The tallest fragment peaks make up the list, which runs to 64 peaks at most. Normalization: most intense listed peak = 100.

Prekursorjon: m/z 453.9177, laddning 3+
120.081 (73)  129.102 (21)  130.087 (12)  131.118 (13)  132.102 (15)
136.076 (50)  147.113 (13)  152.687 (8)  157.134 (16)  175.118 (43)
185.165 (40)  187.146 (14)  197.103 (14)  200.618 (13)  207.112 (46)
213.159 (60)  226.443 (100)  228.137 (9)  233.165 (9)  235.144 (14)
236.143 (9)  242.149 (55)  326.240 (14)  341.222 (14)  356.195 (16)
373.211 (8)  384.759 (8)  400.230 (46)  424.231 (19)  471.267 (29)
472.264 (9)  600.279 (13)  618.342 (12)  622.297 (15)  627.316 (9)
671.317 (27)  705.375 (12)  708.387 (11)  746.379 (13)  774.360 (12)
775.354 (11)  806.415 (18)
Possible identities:
* IQNVVTSFAPQR, 0.99
PTMs: none | Monoisotopic mass: 1358.7306 Da | Precursor mass error: +0.5 ppm | Bond coverage: 8 of 11 | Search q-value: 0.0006 | Taxon: Homo sapiens | Neutral mass: 1358.731 Da | Stretches of unproven order: I1-Q2, P10-Q11
Assignments: 120.081: F immonium, 175.118: y1+, 200.618: y3++, 242.149: b2+, 356.195: b3+, 400.230: y3+, 471.267: y4+, 618.342: y5+, 705.375: y6+, 806.415: y7+

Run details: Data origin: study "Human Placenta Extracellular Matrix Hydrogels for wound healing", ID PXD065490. The sample material stems from Homo sapiens. The study develops injectable hydrogels from decellularized human placental extracellular matrix, with and without tannic acid crosslinking, for wound healing. Proteomics was used to characterise the protein content of the decellularized placental matrix; the runs form no compared groups. Sample details: material: decellularized placental extracellular matrix. Enzymatic digestion was performed using trypsin. MS/MS acquired on Orbitrap Exploris 480.